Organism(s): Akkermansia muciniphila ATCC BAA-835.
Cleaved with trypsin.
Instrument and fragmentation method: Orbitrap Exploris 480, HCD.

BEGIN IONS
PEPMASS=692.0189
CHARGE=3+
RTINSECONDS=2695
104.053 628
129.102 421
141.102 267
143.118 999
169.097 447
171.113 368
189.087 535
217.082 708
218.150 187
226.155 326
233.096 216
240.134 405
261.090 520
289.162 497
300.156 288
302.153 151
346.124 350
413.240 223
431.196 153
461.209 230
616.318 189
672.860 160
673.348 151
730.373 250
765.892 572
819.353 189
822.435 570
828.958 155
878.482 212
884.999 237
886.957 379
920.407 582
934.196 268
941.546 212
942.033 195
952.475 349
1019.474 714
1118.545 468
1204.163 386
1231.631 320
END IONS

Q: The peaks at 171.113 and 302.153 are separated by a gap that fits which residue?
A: Gap 131.040: methionine (M), residue mass 131.040.

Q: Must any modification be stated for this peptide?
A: No modifications to list.

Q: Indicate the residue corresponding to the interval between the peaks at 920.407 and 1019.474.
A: The two peaks differ by 99.067; this matches valine (V), residue mass 99.068.

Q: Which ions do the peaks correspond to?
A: 104.053 [M immonium]; 143.118 [a2]; 171.113 [b2]; 233.096 [internal ME-CO]; 261.090 [internal ME]; 289.162 [y2]; 300.156 [internal LAD]; 302.153 [b3]; 413.240 [internal LADI]; 431.196 [b4]; 461.209 [y4]; 616.318 [y11²⁺]; 672.860 [y12²⁺]; 730.373 [y13²⁺]; 765.892 [y14²⁺]; 819.353 [y7]; 822.435 [y15²⁺]; 886.957 [y16²⁺]; 920.407 [y8]; 952.475 [y17²⁺]; 1019.474 [y9]; 1118.545 [y10]; 1231.631 [y11]

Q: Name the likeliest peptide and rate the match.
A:
#1 GIMELADILVVTKDDGDNR (0.99)

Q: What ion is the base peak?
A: The annotation at m/z 143.118 is a2, which stands for the first 2 residues (GI), charge 1+, minus CO.

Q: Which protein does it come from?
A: LAO/AO transport system ATPase (Amuc_2020, B2UP59), residues 196 to 214.

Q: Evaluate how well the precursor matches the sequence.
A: From the calculated m/z, 692.0210, an error of -3.1 ppm follows.